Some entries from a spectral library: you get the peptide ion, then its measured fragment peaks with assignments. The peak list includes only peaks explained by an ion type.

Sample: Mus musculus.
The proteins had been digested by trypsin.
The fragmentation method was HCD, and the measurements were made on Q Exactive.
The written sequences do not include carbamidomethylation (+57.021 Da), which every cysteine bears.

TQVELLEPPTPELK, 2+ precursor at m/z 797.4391
129.102  2 <y1-18>;
147.112  2 <y1>;
171.112  2 <int. PT-28>;
199.107  2 <int. PT>;
202.118  3 <a2>;
212.102  4 <b2-18>;
213.087  2 <b2-17>;
215.139  2 <int. EL-28>;
227.102  4 <int. EP>;
227.175  2 <int. LL>;
228.133  2 <int. QV>;
229.118  7 <int. VE>;
230.113  57 <b2>;
243.133  5 <int. EL>;
260.196  5 <y2>;
296.160  6 <int. PPT>;
311.170  2 <b3-18>;
329.181  14 <b3>;
340.186  3 <int. LEP>;
342.202  7 <int. VEL>;
356.218  2 <int. ELL>;
357.176  2 <int. QVE>;
440.212  4 <b4-18>;
455.285  2 <int. VELL>;
458.224  12 <b4>;
486.291  26 <y4>;
522.255  5 <int. PPTPE>;
543.314  3 <a5>;
553.298  4 <b5-18>;
554.281  2 <b5-17>;
571.308  7 <b5>;
587.339  2 <y5>;
635.339  5 <int. PPTPEL>;
666.381  3 <b6-18>;
684.391  9 <b6>;
763.432  6 <y7-18>;
781.444  100 <y7>;
892.476  12 <b8-18>;
910.486  10 <b8>;
1023.570  12 <y9>;
1136.653  8 <y10>;
1247.693  2 <y11-18>;
1265.697  8 <y11>;
1364.767  7 <y12>
Probability correct: 0.99